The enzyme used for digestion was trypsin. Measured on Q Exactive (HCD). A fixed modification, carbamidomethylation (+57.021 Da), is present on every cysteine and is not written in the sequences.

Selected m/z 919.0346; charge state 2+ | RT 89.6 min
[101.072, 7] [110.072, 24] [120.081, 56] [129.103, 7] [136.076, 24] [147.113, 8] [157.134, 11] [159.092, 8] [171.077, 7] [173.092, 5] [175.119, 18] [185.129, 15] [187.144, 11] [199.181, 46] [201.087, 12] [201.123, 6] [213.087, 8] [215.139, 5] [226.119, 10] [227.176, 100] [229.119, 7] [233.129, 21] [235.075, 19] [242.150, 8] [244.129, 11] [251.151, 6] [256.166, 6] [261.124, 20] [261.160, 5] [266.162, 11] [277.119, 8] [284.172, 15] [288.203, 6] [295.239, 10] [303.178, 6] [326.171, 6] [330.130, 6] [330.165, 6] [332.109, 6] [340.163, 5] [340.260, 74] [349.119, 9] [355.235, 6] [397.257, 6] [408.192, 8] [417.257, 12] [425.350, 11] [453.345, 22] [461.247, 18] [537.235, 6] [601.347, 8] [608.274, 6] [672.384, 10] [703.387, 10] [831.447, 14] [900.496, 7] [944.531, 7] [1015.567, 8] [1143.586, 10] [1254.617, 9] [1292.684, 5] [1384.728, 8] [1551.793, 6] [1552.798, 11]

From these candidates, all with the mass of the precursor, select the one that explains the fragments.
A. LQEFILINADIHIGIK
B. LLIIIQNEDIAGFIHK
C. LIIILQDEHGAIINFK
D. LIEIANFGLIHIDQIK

B
Number of matched b and y ions: 2 for A, 11 for B, 6 for C and 2 for D.

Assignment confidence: 0.99
Matched peaks: 147.113 y(1), 284.172 y(2), 397.257 y(3), 601.347 y(5), 672.384 y(6), 900.496 y(8), 1143.586 y(10), 1384.728 y(12), 227.176 b(2), 340.260 b(3), 453.345 b(4), 129.103 y(1)-H2O, 266.162 y(2)-H2O, 1254.617 y(11)-NH3, 199.181 a(2), 425.350 a(4), 157.134 IA-CO internal, 185.129 IA internal, 201.123 DI-CO internal, 229.119 DI internal, 242.150 IQ internal, 251.151 IH internal, 261.160 FI internal, 355.235 IIQ internal, 101.072 imm(Q), 110.072 imm(H), 120.081 imm(F)